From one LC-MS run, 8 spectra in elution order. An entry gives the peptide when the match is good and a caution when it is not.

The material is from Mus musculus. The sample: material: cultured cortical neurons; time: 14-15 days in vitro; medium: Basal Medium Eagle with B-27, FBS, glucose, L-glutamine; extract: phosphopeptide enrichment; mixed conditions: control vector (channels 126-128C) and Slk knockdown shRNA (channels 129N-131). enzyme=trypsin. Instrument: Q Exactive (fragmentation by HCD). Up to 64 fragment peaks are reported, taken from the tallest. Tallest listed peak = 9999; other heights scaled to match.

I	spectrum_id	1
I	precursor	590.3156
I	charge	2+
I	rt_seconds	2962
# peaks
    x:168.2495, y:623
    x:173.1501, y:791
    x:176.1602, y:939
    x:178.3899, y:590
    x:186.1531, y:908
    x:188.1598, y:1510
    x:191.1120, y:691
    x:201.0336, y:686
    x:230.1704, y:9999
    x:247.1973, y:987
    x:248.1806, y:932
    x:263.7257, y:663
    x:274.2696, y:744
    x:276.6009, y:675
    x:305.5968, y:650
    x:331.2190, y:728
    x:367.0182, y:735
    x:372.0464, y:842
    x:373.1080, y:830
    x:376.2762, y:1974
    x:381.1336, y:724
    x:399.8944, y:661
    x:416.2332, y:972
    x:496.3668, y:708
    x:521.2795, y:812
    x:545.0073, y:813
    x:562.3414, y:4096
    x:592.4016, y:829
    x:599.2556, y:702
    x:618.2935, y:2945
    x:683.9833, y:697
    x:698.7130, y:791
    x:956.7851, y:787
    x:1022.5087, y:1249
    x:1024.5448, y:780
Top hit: unknown

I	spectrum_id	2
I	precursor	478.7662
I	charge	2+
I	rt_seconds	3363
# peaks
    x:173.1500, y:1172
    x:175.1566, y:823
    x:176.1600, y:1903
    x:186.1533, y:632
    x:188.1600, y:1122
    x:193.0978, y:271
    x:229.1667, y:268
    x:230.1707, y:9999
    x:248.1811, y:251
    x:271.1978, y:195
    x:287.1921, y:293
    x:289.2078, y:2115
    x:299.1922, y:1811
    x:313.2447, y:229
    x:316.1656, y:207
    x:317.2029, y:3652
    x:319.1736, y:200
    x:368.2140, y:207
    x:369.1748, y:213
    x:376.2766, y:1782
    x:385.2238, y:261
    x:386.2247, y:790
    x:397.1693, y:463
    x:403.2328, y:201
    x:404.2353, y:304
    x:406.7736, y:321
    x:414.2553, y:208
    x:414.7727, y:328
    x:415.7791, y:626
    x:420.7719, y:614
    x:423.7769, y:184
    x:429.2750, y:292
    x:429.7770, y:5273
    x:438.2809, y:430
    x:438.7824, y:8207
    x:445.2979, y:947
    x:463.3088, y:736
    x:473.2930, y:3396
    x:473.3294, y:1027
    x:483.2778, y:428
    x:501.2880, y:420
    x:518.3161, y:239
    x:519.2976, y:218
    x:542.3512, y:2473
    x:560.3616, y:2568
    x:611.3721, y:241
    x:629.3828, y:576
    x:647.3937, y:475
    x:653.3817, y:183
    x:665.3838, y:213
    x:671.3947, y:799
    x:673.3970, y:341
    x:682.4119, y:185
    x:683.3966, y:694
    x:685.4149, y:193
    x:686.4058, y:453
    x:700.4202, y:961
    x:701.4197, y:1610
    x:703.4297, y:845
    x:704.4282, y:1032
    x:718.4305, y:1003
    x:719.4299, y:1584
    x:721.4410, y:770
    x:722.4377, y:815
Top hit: none found

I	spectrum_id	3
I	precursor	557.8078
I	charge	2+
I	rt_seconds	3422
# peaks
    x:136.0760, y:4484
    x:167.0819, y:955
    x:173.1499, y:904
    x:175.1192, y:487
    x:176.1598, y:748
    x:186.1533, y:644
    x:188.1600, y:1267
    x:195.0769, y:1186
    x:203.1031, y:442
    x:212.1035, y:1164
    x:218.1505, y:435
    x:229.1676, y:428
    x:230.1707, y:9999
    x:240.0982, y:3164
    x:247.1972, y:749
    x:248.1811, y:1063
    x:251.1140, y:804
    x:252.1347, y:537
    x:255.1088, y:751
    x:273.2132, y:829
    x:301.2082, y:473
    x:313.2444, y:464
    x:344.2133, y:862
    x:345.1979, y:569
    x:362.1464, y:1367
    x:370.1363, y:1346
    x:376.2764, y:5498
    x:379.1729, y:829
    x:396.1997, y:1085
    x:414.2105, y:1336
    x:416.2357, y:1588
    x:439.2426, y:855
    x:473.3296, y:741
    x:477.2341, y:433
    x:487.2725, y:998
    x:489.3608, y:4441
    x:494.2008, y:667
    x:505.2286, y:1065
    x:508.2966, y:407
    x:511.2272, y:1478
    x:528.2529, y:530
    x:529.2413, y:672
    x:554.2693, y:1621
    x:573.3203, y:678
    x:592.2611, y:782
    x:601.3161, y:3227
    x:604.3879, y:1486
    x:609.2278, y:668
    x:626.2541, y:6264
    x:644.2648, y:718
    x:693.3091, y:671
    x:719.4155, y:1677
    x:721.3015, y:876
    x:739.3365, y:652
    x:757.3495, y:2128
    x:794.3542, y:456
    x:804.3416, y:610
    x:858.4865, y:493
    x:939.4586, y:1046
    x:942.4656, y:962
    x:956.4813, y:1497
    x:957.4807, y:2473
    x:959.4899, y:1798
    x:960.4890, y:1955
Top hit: no confident match

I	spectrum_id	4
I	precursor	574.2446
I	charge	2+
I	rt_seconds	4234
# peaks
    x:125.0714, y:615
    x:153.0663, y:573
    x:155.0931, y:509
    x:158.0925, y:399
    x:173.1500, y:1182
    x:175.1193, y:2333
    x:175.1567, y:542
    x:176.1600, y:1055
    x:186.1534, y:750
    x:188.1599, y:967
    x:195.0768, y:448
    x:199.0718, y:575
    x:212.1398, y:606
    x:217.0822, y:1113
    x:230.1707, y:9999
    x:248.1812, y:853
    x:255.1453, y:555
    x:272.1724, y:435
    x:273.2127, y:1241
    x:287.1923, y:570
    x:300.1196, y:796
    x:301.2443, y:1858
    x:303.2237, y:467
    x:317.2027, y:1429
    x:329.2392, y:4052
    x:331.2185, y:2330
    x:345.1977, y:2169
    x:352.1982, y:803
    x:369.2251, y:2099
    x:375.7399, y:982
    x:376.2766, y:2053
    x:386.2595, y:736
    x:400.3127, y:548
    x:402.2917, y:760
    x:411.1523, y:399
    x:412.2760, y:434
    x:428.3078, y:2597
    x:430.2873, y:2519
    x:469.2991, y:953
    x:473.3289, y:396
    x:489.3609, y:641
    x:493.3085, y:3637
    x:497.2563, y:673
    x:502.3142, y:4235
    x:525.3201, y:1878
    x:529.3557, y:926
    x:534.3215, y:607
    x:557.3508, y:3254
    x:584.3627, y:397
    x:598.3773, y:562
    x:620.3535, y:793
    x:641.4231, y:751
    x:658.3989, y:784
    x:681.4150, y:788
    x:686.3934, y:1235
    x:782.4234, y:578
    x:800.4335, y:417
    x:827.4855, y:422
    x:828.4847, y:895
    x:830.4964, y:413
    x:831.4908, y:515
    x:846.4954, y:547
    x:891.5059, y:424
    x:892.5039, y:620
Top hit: no confident match

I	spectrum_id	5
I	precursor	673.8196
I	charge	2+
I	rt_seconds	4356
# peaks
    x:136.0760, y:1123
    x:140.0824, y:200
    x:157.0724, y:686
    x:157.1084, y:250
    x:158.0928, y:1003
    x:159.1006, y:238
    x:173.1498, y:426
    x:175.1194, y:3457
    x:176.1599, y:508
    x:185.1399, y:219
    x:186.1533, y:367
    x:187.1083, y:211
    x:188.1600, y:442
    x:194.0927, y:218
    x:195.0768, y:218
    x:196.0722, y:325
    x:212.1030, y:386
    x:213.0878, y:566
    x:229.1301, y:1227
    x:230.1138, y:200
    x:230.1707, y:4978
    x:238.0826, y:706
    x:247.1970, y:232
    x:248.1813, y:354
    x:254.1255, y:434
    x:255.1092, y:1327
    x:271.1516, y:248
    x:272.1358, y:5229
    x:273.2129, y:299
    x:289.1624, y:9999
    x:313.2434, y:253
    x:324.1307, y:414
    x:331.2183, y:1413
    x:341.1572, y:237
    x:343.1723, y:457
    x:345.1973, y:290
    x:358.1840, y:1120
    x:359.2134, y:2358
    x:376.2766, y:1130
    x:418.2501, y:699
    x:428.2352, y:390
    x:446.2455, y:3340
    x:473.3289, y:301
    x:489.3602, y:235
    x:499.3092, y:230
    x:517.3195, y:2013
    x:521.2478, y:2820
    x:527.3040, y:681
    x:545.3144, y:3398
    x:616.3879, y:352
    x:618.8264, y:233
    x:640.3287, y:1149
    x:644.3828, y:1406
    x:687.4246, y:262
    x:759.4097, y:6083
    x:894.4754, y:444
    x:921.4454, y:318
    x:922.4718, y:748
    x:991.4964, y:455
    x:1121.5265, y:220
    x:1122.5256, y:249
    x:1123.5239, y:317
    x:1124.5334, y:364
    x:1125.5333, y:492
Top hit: unassigned

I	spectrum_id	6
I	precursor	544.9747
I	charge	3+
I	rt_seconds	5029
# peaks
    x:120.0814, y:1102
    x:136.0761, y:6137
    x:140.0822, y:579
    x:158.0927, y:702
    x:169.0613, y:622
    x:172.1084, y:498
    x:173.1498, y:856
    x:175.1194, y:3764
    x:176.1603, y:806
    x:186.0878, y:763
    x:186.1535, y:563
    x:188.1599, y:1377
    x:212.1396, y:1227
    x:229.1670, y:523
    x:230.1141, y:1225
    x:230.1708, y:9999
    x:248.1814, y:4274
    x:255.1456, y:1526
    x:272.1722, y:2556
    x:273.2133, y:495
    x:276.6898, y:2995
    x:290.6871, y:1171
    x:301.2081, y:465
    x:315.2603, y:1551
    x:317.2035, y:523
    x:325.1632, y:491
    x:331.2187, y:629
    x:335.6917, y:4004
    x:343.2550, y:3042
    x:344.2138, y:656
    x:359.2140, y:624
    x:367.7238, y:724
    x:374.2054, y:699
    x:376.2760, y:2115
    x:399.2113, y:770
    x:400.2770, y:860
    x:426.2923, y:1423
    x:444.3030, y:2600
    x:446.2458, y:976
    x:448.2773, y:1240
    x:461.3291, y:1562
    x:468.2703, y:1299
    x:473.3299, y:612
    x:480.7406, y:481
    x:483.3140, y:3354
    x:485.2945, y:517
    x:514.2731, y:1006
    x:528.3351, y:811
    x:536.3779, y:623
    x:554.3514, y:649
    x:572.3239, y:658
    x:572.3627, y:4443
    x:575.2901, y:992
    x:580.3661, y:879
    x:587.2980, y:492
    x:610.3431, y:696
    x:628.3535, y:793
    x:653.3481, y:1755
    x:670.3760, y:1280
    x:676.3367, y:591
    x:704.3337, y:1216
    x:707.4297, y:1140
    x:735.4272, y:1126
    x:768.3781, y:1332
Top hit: (tmt)-LTQYIDGQGRPR
P(correct): 98%
Peak assignments: 136.0761 imm Y | 158.0927 y1-NH3 | 175.1194 y1 | 186.0878 int(GQ) | 230.1141 int(TQ) | 230.1708 tag ion | 255.1456 y2-NH3 | 272.1722 y2 | 315.2603 a1 | 335.6917 y6++ | 343.2550 b1 | 399.2113 int(GQGR) | 426.2923 b2-H2O | 444.3030 b2 | 468.2703 y4-NH3 | 485.2945 y4 | 554.3514 b3-H2O | 572.3627 b3 | 653.3481 y6-NH3 | 670.3760 y6 | 707.4297 a4 | 735.4272 b4 | 768.3781 y7-NH3

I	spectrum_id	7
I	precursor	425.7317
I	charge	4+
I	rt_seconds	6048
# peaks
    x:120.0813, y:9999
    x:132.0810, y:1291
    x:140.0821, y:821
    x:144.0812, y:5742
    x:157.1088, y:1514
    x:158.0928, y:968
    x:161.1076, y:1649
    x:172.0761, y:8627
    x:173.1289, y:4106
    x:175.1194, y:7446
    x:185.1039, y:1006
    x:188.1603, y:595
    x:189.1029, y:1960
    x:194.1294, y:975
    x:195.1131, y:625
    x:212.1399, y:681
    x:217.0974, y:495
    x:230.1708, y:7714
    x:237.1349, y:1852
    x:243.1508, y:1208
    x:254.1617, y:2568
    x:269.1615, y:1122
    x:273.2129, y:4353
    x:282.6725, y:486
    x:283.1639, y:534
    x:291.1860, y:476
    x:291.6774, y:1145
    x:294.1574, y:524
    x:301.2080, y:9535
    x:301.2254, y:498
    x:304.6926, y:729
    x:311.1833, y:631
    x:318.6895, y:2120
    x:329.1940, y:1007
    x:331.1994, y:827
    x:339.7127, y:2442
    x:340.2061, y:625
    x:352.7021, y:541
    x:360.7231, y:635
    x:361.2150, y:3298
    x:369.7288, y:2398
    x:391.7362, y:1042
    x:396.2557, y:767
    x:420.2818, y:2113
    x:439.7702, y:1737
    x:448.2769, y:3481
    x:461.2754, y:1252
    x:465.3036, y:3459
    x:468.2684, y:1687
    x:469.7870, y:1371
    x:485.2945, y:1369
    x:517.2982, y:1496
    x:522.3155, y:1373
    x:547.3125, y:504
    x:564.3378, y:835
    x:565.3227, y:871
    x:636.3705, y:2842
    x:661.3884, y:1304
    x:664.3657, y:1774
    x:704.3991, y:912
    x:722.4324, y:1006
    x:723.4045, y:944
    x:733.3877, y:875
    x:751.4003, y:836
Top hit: (tmt)-AFS(ph)FSLPRPGRR
P(correct): 90%
Peak assignments: 120.0813 imm F | 157.1088 y1-H2O | 158.0928 y1-NH3 | 175.1194 y1 | 230.1708 tag ion | 243.1508 y4++ | 254.1617 int(PR) | 273.2129 a1 | 301.2080 b1 | 311.1833 int(RPG) | 361.2150 y6-NH3++ | 369.7288 y6++ | 420.2818 a2 | 448.2769 b2 | 461.2754 y8-NH3++ | 468.2684 y4-NH3 | 469.7870 y8++ | 485.2945 y4 | 517.2982 b3-H3PO4 | 564.3378 int(PRPGR) | 664.3657 b4-H3PO4 | 751.4003 b5-H3PO4

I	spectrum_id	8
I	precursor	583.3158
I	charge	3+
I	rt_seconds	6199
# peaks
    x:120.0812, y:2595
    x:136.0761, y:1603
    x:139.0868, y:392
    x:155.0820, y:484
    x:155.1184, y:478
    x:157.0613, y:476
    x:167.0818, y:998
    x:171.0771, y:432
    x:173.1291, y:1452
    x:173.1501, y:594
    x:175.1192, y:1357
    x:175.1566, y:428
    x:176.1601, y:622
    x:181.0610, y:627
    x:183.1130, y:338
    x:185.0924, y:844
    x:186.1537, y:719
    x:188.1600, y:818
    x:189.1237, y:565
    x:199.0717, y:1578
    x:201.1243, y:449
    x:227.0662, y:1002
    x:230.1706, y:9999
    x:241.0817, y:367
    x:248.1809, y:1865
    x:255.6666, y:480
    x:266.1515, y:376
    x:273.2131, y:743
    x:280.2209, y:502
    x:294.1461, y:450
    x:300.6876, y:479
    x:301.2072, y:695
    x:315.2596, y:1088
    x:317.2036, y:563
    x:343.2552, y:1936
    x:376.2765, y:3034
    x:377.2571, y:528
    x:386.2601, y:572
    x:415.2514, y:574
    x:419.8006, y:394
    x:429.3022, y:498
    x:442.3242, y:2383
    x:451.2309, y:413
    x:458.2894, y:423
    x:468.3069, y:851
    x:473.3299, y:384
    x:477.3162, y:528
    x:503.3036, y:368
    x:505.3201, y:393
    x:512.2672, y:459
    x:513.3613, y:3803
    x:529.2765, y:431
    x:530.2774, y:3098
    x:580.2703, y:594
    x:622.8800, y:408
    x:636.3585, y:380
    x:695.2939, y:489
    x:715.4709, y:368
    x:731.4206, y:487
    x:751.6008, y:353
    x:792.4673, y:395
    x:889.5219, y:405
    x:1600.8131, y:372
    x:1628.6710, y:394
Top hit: not identified